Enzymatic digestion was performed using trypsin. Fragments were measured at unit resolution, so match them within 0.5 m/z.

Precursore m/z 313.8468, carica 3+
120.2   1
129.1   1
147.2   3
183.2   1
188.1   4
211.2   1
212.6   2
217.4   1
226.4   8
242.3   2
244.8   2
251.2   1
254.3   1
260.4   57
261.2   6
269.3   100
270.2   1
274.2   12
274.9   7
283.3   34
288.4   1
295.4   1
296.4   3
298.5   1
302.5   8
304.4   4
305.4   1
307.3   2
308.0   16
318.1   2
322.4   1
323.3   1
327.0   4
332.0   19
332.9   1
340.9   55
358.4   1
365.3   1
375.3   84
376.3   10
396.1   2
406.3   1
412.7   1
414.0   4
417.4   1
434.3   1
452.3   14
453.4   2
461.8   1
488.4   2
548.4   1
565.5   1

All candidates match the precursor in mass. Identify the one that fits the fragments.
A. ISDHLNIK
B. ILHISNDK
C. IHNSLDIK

Candidate C, IHNSLDIK. Matched b and y ions stand at 6 for A, 5 for B and 16 for C.

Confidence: 99%
Ion assignments:
- y1 +K, 147.2
- y2 +I, 260.4
- y3 +D, 375.3
- y3^2, 188.1
- y4 +L, 488.4
- y4^2, 244.8
- y7^2 +HNS, 414.0
- b4, 452.3
- b4^2, 226.4
- b5^2 +L, 283.3
- b6^2 +D, 340.9
- b5-18^2, 274.2
- b6-18^2, 332.0
- prec-18^3, 308.0
- y3 13C, 376.3
- b4 13C, 453.4